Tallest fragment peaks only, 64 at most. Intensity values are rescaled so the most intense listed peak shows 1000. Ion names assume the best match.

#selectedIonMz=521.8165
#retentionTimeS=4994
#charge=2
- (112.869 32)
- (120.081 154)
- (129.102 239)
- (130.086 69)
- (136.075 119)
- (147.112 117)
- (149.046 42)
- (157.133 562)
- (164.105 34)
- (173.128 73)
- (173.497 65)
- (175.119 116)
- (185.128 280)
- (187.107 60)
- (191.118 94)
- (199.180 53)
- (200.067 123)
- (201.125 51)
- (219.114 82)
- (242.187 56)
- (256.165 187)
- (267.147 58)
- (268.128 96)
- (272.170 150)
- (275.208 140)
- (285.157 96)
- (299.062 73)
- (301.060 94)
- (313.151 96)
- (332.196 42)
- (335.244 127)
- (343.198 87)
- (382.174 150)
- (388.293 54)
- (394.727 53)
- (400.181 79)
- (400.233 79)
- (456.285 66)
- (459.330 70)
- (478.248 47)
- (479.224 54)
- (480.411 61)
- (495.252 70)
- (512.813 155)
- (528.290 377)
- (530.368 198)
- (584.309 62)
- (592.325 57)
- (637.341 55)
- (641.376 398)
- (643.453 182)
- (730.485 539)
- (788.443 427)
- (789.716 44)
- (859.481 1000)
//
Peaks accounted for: {"147.112": "y1 +K", "275.208": "y2 +K", "388.293": "y3 +L", "459.330": "y4 +A", "530.368": "y5 +A", "643.453": "y6 +L", "730.485": "y7 +S", "200.067": "b2 +(fo)-NG", "313.151": "b3 +L", "400.181": "b4 +S", "584.309": "b6 +LA", "129.102": "y1-H2O", "130.086": "y1-NH3", "382.174": "b4-H2O", "495.252": "b5-H2O", "285.157": "a3", "512.813": "parent-H2O^2+", "256.165": "int(LAA)", "343.198": "int(SLAA)"}
Candidates, best first:
* (fo)-NGLSLAALKK (0.85)
Mods: formylation on the N-terminus; Molecular formula: C46H83N13O14; Calculated monoisotopic mass: 1041.6182 Da; Error: +0.2 ppm; Bonds covered: 8 of 9; Taxon: Homo sapiens; Residues the ladder does not order: N1-G2

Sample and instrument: The sample material stems from Homo sapiens. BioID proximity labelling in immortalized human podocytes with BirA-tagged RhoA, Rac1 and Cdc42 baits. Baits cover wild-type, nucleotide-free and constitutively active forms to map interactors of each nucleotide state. Experimental condition: material: immortalized podocytes, streptavidin pulldown. The sample was digested using trypsin. MS used: Orbitrap Fusion.